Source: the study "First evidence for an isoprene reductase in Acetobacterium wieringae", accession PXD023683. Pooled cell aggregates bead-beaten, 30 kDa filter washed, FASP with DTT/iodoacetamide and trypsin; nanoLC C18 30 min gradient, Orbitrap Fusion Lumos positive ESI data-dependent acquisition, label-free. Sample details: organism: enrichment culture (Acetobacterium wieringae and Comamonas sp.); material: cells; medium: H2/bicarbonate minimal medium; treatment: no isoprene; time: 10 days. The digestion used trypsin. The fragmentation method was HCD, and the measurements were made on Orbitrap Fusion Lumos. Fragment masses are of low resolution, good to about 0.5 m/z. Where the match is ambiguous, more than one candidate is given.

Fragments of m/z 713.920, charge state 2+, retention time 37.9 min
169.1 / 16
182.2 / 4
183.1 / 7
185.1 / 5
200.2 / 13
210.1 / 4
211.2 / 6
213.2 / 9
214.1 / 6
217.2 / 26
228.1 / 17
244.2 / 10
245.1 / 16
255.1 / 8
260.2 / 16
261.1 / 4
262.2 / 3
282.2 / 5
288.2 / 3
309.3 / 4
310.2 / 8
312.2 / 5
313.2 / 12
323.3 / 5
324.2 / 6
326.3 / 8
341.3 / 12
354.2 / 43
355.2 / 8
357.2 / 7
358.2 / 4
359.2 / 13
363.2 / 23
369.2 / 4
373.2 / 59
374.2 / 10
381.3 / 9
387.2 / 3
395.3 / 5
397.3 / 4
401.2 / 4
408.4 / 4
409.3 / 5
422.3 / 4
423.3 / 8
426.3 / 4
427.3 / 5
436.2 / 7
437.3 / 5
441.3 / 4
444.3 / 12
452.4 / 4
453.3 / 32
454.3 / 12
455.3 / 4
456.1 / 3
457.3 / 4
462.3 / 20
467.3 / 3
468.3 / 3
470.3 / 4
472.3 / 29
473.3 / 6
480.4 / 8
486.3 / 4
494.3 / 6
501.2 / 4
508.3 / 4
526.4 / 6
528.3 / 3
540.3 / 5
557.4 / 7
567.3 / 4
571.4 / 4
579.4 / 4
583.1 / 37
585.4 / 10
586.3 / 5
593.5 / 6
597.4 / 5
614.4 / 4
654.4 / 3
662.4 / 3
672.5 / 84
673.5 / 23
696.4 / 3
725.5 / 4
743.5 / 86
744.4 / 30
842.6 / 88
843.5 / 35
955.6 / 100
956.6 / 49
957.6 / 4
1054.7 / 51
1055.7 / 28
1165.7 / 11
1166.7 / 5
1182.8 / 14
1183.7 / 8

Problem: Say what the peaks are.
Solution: 363.2 y3 +SEK; 462.3 y4 +V; 672.5 y6 +PI; 743.5 y7 +A; 842.6 y8 +V; 955.6 y9 +L; 1054.7 y10 +V; 1182.8 y11 +Q; 245.1 b2 +LM; 373.2 b3 +Q; 472.3 b4 +V; 585.4 b5 +L; 654.4 y6-H2O; 725.5 y7-H2O; 1165.7 y11-NH3; 583.1 y11-H2O++; 217.2 a2; 444.3 a4 or y4-H2O; 374.2 b3 iso1; 473.3 b4 iso1; 586.3 b5 iso1; 673.5 y6 iso1; 744.4 y7 iso1; 843.5 y8 iso1; 956.6 y9 iso1; 1055.7 y10 iso1; 1166.7 y11-NH3 iso1; 1183.7 y11 iso1

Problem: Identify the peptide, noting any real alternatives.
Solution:
* LMQVLVAPIVSEK, 99%

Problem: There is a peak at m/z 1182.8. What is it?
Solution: m/z 1182.8 is labelled y11, which refers to the last 11 residues (QVLVAPIVSEK), charge 1+.

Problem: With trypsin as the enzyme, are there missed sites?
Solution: None.

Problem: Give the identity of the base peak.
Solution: m/z 955.6 is labelled y9, which refers to the last 9 residues (LVAPIVSEK), charge 1+.